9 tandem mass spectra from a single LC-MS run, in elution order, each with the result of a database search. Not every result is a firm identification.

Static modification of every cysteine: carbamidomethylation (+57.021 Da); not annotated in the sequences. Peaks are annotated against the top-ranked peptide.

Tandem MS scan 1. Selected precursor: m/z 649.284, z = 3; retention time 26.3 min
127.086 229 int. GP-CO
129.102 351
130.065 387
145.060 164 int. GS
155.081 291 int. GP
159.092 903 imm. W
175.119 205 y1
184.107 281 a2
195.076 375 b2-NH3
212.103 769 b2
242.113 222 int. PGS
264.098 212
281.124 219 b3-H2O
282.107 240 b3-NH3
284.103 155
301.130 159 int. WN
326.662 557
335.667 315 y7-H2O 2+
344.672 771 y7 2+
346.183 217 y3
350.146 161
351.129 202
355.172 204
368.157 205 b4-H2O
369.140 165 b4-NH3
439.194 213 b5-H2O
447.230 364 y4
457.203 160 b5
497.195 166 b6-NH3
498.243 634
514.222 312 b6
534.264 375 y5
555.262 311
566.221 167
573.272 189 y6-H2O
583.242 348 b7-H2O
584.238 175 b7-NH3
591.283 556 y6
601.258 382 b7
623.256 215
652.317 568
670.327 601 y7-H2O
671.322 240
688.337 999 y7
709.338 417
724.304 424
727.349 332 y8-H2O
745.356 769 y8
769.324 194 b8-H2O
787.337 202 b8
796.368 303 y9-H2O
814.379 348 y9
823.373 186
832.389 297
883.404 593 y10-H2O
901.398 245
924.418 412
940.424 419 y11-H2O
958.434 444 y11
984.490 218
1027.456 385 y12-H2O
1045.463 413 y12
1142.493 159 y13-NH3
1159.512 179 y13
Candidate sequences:
1. NPSSAGSWNSGSS(-h2o)GPGSTGNR (45%)
2. NPSSAGSWNSGS(-h2o)SGPGSTGNR (40%)
Same sequence; the site is what is uncertain.

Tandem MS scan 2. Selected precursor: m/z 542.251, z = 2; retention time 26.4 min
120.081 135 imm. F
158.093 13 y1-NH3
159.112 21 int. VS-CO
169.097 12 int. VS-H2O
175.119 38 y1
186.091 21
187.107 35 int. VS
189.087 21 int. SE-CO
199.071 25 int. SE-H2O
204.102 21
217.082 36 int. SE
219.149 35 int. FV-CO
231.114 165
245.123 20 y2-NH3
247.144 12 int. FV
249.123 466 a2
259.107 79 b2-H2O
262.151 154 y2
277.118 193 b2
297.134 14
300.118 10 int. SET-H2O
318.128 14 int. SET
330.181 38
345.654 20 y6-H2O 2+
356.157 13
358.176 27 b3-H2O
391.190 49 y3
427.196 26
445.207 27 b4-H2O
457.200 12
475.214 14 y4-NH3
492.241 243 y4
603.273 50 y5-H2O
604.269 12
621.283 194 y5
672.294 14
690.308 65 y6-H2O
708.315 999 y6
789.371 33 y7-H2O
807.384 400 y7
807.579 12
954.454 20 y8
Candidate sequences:
1. EFVSETESR (99%)

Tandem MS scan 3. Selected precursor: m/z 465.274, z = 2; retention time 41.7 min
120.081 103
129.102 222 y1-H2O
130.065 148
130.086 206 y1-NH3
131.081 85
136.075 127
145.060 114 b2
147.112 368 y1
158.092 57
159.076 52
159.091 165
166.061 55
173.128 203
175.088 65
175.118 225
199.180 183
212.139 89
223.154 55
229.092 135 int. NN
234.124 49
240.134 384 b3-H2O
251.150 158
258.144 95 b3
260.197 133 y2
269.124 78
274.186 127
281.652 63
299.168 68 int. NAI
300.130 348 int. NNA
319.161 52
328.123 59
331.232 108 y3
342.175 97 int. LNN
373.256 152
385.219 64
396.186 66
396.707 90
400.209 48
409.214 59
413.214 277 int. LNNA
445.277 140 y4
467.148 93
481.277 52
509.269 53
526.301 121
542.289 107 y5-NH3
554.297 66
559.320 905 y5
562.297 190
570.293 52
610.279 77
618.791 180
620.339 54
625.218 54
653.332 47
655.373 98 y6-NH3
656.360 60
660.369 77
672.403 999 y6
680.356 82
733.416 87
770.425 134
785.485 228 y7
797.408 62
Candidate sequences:
1. GSLLNNAIK (99%)

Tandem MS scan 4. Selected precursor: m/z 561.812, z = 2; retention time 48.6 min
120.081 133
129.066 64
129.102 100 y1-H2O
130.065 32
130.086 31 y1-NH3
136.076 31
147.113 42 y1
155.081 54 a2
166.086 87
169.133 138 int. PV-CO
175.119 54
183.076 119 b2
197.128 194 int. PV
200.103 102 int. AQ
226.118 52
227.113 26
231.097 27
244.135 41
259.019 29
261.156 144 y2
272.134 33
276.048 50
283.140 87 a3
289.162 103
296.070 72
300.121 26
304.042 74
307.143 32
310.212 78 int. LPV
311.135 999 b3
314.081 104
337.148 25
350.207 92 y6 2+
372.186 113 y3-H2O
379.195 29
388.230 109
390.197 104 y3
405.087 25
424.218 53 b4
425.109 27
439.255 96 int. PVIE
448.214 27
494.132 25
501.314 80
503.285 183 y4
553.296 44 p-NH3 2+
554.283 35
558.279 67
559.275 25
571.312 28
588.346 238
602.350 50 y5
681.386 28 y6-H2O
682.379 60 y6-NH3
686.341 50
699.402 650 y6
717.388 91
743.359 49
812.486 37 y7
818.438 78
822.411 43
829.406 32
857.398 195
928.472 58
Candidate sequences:
1. (pyro)-EAQLPVIENK (75%)

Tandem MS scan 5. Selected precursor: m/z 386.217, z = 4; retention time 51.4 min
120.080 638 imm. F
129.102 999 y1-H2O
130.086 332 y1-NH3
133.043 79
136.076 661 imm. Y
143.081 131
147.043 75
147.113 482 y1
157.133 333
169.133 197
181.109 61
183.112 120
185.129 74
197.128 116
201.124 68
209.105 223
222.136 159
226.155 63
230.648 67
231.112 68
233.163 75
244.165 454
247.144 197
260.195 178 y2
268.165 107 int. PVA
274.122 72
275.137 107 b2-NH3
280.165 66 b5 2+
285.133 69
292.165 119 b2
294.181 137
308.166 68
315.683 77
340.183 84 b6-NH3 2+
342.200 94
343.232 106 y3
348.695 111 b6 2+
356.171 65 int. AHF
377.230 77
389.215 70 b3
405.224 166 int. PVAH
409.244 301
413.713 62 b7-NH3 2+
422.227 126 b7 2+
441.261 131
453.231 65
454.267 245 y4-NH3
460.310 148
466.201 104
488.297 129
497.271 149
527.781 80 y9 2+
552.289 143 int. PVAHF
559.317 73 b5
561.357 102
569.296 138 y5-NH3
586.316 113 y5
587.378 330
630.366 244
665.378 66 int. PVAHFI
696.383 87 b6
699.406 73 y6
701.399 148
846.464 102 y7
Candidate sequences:
1. KYPVAHFIDQT(-h2o)LK (85%)

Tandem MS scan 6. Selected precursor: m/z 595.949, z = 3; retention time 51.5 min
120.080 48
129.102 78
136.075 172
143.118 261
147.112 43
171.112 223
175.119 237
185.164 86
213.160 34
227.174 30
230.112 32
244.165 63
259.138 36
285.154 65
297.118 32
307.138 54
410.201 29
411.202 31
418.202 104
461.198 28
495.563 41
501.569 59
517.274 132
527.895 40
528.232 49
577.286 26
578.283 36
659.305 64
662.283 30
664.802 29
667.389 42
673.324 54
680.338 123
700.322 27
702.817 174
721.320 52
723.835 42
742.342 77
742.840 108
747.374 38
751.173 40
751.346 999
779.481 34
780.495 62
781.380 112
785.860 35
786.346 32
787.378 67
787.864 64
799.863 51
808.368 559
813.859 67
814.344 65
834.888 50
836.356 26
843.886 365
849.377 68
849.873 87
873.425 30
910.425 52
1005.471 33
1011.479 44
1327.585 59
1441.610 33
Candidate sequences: none found

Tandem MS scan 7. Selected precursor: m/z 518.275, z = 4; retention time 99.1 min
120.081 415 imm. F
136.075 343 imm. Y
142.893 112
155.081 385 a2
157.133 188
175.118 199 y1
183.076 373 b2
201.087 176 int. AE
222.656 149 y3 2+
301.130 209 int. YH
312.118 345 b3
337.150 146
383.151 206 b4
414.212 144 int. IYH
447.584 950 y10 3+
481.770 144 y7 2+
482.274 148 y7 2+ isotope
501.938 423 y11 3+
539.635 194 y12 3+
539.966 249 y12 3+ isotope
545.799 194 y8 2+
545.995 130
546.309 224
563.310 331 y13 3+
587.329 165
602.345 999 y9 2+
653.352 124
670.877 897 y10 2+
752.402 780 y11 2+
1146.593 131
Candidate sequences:
1. (pyro)-EAEAAIYHLQLFEELRR (60%)

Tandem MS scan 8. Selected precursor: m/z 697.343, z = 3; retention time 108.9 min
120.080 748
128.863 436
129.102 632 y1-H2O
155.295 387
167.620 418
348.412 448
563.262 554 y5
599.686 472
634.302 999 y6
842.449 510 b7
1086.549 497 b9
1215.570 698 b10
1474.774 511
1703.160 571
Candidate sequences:
1. KTQLEELEDELQATEDAK (90%)

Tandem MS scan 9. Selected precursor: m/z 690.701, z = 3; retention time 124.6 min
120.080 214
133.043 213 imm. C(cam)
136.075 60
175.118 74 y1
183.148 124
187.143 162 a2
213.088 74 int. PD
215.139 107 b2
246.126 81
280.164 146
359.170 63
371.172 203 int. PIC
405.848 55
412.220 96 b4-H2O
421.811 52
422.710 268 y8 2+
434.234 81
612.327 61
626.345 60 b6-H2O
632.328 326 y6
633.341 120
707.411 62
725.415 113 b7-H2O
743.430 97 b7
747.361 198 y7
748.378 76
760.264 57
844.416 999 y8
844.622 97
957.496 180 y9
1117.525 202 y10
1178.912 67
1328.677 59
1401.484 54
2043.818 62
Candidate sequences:
1. TLSQTIVPICLPDSGLAER (90%)

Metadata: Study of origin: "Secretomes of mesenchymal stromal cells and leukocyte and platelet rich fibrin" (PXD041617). Species: Homo sapiens. The sample: material: L-PRF conditioned medium; extract: conditioned medium, 3 kDa ultrafiltration. enzyme=trypsin. The instrument was LTQ Orbitrap Elite, and the fragmentation method was HCD.